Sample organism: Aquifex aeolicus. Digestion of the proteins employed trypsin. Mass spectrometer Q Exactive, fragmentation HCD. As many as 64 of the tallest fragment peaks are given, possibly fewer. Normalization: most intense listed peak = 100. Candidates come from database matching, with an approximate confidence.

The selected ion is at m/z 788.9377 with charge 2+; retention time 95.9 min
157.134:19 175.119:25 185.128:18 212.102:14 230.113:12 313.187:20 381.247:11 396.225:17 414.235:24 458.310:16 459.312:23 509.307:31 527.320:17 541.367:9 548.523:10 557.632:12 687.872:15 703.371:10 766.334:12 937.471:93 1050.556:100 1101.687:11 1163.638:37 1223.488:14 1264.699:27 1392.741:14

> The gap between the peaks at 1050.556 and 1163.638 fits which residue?
The gap comes to 113.082. The residue that fits is leucine or isoleucine (L/I), residue mass 113.084.

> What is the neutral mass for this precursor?
1575.861 Da, i.e. (m/z − 1.00728) × 2.

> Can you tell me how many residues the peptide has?
Number of residues: 14.

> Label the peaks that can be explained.
157.134 a2
175.119 y1
185.128 b2
212.102 internal-QT-H2O
230.113 internal-QT
313.187 b3
396.225 b4-H2O
414.235 b4
509.307 b5-H2O
527.320 b5
687.872 y12-H2O++
703.371 y6
937.471 y8
1050.556 y9
1163.638 y10
1264.699 y11
1392.741 y12

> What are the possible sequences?
1. AIQTLIFSAEEAKR | 99%